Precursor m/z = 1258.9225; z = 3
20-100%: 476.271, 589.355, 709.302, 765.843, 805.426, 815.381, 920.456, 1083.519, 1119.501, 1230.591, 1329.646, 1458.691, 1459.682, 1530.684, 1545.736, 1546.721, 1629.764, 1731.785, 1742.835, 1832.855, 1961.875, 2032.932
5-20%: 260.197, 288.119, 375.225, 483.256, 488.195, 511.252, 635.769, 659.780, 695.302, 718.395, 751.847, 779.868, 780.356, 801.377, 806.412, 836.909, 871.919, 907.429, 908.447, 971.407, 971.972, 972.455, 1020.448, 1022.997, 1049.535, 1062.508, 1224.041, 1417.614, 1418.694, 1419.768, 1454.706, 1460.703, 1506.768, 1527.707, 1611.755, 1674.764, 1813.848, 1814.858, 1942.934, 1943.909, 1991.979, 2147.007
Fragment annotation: {"260.197": "y2", "375.225": "y3", "476.271": "y4", "589.355": "y5", "718.395": "y6", "805.426": "y7", "920.456": "y8", "1083.519": "y9", "1230.591": "y10", "1329.646": "y11", "1458.691": "y12", "1545.736": "y13", "1674.764": "y14", "1731.785": "y15", "1832.855": "y16", "1961.875": "y17", "2032.932": "y18", "511.252": "b6", "635.769": "b13 2+", "1417.614": "b14", "709.302": "b14 2+", "1530.684": "b15", "765.843": "b15 2+", "1629.764": "b16", "815.381": "b16 2+", "1742.835": "b17", "871.919": "b17 2+", "1813.848": "b18", "907.429": "b18 2+", "1942.934": "b19", "971.972": "b19 2+", "1814.858": "b34 2+", "1527.707": "y13-H2O", "1943.909": "y17-H2O", "972.455": "y17-H2O 2+", "1611.755": "b16-H2O", "483.256": "a6", "288.119": "ETG internal", "1459.682": "y12 isotope"}
Top candidate: ADGGPIGGDYTHEFLVLAETGESEVFYDSEITDLK
P(correct): 0.99
Also possible: none in contention
PTMs: none | Molecular formula: C168H248N38O61 | Precursor mass error: -0.4 ppm | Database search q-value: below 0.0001 | Neutral mass: 3773.746 Da | Residues the ladder does not order: A1-I6, G7-E13

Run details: Taxonomy: Paracoccus denitrificans SD1. Experimental condition: material: cells. Peptides were produced with trypsin as the protease. Fragment spectra were generated by HCD and measured on Orbitrap Exploris 480.